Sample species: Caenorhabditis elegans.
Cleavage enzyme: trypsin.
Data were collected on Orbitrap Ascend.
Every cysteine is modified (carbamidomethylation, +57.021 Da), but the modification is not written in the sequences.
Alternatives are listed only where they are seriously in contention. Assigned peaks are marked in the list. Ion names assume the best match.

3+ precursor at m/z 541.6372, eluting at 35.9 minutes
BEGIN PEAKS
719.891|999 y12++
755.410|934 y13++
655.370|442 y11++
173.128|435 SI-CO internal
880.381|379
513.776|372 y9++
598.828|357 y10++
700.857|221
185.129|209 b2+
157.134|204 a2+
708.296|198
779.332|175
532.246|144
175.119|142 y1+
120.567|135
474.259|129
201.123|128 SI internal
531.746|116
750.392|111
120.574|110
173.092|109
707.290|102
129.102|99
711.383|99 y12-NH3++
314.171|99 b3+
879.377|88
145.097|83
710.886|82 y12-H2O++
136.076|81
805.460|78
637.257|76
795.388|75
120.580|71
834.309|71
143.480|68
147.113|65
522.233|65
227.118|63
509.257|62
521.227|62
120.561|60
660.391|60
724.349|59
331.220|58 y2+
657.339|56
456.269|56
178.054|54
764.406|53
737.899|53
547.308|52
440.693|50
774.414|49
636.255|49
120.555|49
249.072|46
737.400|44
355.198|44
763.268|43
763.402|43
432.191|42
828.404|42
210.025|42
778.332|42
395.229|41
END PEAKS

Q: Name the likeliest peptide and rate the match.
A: IAELK[+42.0106]SSIAAHERR
P(correct): 90%
Next best: none

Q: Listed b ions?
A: b2 and b3.

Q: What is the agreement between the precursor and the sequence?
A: We calculate m/z 541.6373, so the error is -0.1 ppm.

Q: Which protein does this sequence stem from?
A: Chromosome condensation protein dpy-27 (dpy-27, P48996), residues 843 to 856.

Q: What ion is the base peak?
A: m/z 719.891 is identified as y12++, representing the last 12 residues (ELKSSIAAHERR), charge 2+.